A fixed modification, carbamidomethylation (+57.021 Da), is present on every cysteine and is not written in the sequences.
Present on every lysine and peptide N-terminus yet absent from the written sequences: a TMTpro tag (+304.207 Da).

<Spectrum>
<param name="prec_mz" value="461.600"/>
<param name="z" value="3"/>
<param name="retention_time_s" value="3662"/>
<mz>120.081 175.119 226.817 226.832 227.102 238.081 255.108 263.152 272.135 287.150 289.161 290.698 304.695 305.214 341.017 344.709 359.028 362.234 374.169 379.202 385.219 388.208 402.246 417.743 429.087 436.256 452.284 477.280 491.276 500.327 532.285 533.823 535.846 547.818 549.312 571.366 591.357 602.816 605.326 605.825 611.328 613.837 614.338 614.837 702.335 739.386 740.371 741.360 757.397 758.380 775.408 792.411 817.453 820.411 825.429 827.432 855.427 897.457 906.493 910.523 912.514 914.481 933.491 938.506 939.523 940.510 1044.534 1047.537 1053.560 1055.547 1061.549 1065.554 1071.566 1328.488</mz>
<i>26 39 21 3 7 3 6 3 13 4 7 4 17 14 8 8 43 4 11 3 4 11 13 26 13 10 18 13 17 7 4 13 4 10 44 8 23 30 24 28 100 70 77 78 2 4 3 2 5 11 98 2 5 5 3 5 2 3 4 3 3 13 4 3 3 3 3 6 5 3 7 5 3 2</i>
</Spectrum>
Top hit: FRPEFLNR
P(correct): 0.50
Could also be: FRPEFINR, probability 0.50
Interpreted peaks (best match): y1 (175.119), y2 (289.161), y3 (402.246), y4 (549.312), y6 (775.408), y6^2 (388.208), b1 (452.284), b2^2 (304.695), b4^2 (417.743), b5^2 (491.276), b6^2 (547.818), y2-NH3 (272.135), y3-NH3 (385.219), y4-NH3 (532.285), y6-H2O (757.397), y6-NH3 (758.380), y6-H2O^2 (379.202), y7-NH3 (914.481), b2-NH3 (591.357), b3-NH3^2 (344.709), b4-NH3 (817.453), PEF internal (374.169), imm F (120.081), tag ion (305.214)

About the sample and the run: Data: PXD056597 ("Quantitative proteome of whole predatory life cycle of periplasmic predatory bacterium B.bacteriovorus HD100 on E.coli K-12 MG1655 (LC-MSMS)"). The origin of the sample is Bdellovibrio bacteriovorus HD100. Recorded for this sample: strain: HD100 and K-12 MG1655; material: cell pellet; genotype: wild type; medium: Ca/HEPES buffer. Peptides were produced with trypsin as the protease. Spectra were acquired on Orbitrap Fusion Lumos.